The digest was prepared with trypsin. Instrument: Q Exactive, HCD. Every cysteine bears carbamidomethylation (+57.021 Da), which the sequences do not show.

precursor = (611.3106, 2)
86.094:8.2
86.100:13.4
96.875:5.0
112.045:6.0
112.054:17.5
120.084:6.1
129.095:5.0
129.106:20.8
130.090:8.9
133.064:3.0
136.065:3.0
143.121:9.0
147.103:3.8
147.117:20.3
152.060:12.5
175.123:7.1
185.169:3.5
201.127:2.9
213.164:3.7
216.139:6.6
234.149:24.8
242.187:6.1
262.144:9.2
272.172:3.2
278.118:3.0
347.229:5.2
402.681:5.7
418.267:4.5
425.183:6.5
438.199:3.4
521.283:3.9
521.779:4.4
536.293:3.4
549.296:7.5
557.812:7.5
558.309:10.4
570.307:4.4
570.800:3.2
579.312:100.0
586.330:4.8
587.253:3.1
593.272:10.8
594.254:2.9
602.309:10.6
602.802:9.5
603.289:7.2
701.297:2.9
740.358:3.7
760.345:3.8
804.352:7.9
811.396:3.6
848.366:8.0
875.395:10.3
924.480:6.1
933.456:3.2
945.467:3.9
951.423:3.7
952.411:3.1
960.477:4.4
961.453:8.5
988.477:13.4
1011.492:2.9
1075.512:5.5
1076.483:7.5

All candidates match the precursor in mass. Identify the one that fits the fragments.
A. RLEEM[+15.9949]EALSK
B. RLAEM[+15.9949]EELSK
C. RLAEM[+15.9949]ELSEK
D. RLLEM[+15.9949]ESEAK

Candidate A. Totals of matched b and y ions: 9 for A, 7 for B, 2 for C and 2 for D.

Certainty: 99%
Ion assignments: 234.149 (y2); 347.229 (y3); 418.267 (y4); 804.352 (b6); 402.681 (b6++); 875.395 (b7); 438.199 (b7++); 988.477 (b8); 1075.512 (b9); 740.358 (b6-CH4SO); 811.396 (b7-CH4SO); 924.480 (b8-CH4SO); 960.477 (a8); 579.312 (precursor-CH4SO++); 602.309 (precursor-H2O++); 602.802 (precursor-NH3++); 86.094 (L/I immonium)
Further peaks fit a co-eluting peptide: SNRNDNFIDK/2 at m/z 611.80, with 587.253 (b5); 701.297 (b6); 848.366 (b7); 961.453 (b8); 1076.483 (b9)